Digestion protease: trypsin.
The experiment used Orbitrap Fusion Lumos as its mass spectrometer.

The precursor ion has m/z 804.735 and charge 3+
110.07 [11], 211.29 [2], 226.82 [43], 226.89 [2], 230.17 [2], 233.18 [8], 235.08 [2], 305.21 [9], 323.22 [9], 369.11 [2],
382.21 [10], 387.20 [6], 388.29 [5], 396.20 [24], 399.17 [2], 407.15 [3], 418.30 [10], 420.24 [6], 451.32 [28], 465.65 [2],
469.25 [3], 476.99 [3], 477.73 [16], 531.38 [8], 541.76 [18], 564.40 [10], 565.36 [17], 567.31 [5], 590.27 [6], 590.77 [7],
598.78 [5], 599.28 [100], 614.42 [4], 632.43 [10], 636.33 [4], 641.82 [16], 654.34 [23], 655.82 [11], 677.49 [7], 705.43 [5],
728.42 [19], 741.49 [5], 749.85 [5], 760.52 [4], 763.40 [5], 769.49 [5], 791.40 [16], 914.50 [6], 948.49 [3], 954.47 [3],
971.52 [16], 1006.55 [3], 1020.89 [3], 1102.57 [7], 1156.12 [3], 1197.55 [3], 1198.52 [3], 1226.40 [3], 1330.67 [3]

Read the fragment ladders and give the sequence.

The precursor has m/z 804.735 and charge 3+, which gives a neutral mass of 2411.183 Da.

Series: y; read from: C-terminus; start: water plus a proton (19.018):
y1 451.32: +432.30 = K(+304.21)
y2 565.36: +114.04 = N
y3 728.42: +163.06 = Y
y4 914.50: +186.08 = W
y5 971.52: +57.02 = G
y6 1102.57: +131.05 = M
y8 1330.67: +228.10 = possibly D + L/I, or E + V, or M + P, or N + N
The gap from the last y ion to the whole peptide (MH+) is 1081.52, which corresponds to a gap of unknown composition

Start at 1.007 (a proton) and follow the b series from the N-terminus:
b1 420.24: +419.23 = D with the terminal +304.21
b2 567.31: +147.07 = F
b3 654.34: +87.03 = S
b4 791.40: +137.06 = H
b5 954.47: +163.07 = Y
b7 1197.55: +243.08 = possibly D + Q, or E + N

The complement of y 1330.67 lies 128.06 from b 954.47: Q
The complement of y 1330.67 lies 115.02 from b 1197.55: D
The complement of y 1102.57 lies 113.08 from b 1197.55: L/I

This spectrum was matched to [TMTpro]-DFSHYQDIMGWYNK[TMTpro], which has a computed mass of 2411.187 Da. The steps do not tell L from I, so the letters chosen there are not shown by the ladders.

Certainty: confident, 99%
Annotation:
ion	m/z
y1	451.32
y2	565.36
y3	728.42
y4	914.50
y5	971.52
y6	1102.57
y8	1330.67
b1	420.24
b2	567.31
b3	654.34
b4	791.40
b4^2	396.20
b5	954.47
b5^2	477.73
b6^2	541.76
b7	1197.55
b7^2	599.28
b8^2	655.82
b10^2	749.85
b3-H2O	636.33
b4-H2O^2	387.20
b7-H2O^2	590.27
b7-NH3^2	590.77
a4	763.40
internal YQD	407.15
imm H	110.07
intact tag	305.21